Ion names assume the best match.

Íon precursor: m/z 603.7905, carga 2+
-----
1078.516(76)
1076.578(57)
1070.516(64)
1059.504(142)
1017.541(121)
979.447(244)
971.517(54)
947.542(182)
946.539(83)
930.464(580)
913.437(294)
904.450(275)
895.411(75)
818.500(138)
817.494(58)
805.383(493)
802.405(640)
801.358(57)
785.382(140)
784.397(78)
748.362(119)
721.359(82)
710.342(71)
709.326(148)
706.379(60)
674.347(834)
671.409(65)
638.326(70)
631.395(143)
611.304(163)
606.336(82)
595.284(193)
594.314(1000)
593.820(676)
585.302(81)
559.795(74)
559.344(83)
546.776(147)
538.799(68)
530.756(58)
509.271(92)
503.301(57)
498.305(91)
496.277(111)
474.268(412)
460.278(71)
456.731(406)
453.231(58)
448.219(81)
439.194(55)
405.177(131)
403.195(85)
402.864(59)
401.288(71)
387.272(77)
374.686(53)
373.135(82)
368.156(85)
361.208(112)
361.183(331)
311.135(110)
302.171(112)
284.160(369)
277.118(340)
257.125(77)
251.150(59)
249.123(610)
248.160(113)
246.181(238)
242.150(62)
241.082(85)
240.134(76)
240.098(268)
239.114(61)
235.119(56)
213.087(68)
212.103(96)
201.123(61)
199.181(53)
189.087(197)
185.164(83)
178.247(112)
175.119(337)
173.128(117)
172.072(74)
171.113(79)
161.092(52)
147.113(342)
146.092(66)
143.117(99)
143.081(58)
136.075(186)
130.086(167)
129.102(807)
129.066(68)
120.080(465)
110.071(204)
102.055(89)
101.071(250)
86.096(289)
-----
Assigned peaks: 86.096: imm. L/I; 101.071: imm. Q; 102.055: imm. E; 120.080: imm. F; 175.119: y(1); 249.123: a(2); 277.118: b(2); 361.183: y(3); 405.177: b(3); 456.731: y(8)-H2O++; 474.268: y(4); 585.302: y(5)-H2O; 674.347: y(6); 784.397: y(7)-H2O; 785.382: y(7)-NH3; 802.405: y(7); 913.437: y(8)-NH3; 930.464: y(8); 1059.504: y(9)
Interpretation: FEQQAELGER
Est. probability: 99%
Modified residues: none; Precursor mass error: -1.0 ppm; Cleavages seen: 7 of 9; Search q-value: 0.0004; Observed mass: 1205.566 Da; Residues whose order the peaks leave open: A5-E6, G8-E9
Another precursor seems to contribute: STLVGHDTFTK (2+, m/z 603.31): 147.113: y(1); 189.087: b(2); 248.160: y(2); 302.171: b(3); 496.277: y(4); 611.304: y(5); 710.342: b(7); 748.362: y(6); 805.383: y(7); 904.450: y(8); 1017.541: y(9)

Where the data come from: The biological material was derived from Prevotella intermedia ATCC 25611 = DSM 20706. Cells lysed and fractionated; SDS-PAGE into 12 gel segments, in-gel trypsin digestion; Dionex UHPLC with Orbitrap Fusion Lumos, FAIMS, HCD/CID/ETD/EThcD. The sample: strain: ATCC 25611. Digestion enzyme: trypsin. The mass spectrometer was Orbitrap Fusion Lumos.